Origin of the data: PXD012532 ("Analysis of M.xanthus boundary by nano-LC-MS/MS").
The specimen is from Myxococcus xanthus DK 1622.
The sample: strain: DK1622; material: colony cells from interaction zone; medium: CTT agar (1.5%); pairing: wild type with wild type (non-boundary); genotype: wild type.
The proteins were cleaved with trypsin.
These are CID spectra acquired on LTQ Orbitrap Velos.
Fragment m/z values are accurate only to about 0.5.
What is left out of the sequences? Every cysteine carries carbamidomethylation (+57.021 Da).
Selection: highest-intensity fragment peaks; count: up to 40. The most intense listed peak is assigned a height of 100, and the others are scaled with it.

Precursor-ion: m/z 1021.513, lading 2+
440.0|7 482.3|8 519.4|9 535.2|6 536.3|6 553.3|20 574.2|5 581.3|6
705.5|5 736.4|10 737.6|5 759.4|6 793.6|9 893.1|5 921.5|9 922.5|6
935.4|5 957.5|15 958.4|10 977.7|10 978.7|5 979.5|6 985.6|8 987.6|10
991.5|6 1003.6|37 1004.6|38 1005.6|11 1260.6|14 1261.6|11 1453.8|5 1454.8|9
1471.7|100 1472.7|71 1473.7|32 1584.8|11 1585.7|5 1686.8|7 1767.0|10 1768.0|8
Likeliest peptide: ATLATLPNPELSEADKDEK
Conf.: 99%
Chemical formula: C87H144N22O34
Calculated monoisotopic mass: 2041.0215 Da
Backbone bonds with an ion: 8 of 18
Source protein: Lipoprotein (MXAN_6521, Q1CY79)
Neutral mass: 2041.011 Da
Cleavage: one end was not made by the enzyme
Peak assignments:
- y13, 1471.7
- y13 M+1, 1472.7
- b6-H2O, 553.3
- y11, 1260.6
- y11 M+1, 1261.6
- y14, 1584.8
- y13^2, 736.4
- b17, 1767.0
- y8, 921.5
- y4, 519.4
- b17 M+1, 1768.0
- b10-NH3, 991.5
- y8 M+1, 922.5
- y6, 705.5
- y14 M+1, 1585.7
- y13-H2O, 1453.8
- y17^2, 935.4